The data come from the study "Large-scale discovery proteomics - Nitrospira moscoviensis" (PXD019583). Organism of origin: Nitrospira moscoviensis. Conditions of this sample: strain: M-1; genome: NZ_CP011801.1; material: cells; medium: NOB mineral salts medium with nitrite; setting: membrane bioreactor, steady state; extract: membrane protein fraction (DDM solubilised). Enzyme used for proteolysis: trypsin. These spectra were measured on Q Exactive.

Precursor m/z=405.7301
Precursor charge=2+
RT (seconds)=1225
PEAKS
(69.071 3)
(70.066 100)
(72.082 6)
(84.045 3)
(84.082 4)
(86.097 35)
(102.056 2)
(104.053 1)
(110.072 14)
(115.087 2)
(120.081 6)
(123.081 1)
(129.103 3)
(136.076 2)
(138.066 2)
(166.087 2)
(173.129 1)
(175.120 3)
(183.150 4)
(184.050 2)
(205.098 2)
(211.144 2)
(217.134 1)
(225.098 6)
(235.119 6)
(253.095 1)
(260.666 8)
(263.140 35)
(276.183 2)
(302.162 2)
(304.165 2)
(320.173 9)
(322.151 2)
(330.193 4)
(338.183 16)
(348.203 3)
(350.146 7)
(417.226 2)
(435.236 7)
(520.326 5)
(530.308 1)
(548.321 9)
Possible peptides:
1. ISHPLPF (85%)
Chemical formula: C40H59N9O9; Explained intensity: 81%; Cleavages seen: 4 of 6; Neutral mass: 809.446 Da; Specificity: one end was not made by the enzyme; Residues the ladder does not order: I1-H3
Annotation: {"70.066": "imm P", "86.097": "imm L/I", "110.072": "imm H", "120.081": "imm F", "166.087": "y1", "173.129": "a2", "183.150": "int PL-CO", "211.144": "int PL", "225.098": "int SH", "235.119": "int HP", "263.140": "y2", "320.173": "b3-H2O", "322.151": "int SHP", "338.183": "b3", "348.203": "int HPL", "417.226": "b4-H2O", "435.236": "b4", "520.326": "a5", "530.308": "b5-H2O", "548.321": "b5"}